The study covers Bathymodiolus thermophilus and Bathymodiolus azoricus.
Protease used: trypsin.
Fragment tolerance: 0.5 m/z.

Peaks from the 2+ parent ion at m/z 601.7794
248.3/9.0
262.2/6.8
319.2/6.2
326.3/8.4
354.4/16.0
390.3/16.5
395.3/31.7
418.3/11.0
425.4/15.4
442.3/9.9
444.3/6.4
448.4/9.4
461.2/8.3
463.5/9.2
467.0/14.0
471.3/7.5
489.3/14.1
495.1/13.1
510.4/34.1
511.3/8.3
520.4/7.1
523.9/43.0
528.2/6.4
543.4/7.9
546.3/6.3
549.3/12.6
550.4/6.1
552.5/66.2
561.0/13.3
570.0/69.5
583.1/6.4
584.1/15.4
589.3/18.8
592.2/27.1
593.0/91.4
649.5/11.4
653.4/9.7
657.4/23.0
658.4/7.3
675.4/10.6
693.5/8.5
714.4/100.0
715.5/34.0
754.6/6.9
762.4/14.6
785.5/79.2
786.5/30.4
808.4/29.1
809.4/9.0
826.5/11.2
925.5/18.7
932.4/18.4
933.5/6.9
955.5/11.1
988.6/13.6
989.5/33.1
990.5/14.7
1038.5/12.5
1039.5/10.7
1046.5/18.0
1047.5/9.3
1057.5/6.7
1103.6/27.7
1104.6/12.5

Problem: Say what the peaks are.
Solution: y2 at 248.3; a5 at 390.3; y3 at 395.3; b5 at 418.3; a6 at 461.2; y8^2+ at 467.0; b6-H2O at 471.3; b6 at 489.3; y4 at 510.4; y4 isotope at 511.3; y10^2+ at 523.9; b7-H2O at 528.2; y11-H2O^2+ at 543.4; b7 at 546.3; y11^2+ at 552.5; precursor-H2O^2+ at 593.0; y5 at 657.4; y5 isotope at 658.4; b8-H2O at 675.4; b8 at 693.5; y6 at 714.4; y6 isotope at 715.5; y7 at 785.5; y7 isotope at 786.5; b9 at 808.4; b9 isotope at 809.4; y8 at 932.4; y8 isotope at 933.5; b10 at 955.5; y9 at 989.5; y9 isotope at 990.5; b11-H2O at 1038.5; y10 at 1046.5; y10 isotope at 1047.5; y11 at 1103.6; y11 isotope at 1104.6

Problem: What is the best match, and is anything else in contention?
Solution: VGGGM(ox)AGFDFTK (confidence 0.99)

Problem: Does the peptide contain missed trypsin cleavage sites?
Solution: None present.

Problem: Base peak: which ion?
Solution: What appears at m/z 714.4 is y6, namely the last 6 residues (GFDFTK), charge 1+.

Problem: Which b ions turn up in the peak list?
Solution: b5, b6, b7, b8, b9 and b10.

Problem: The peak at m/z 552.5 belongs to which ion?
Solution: That peak, m/z 552.5, is y11^2+: the last 11 residues (GGGMAGFDFTK), charge 2+.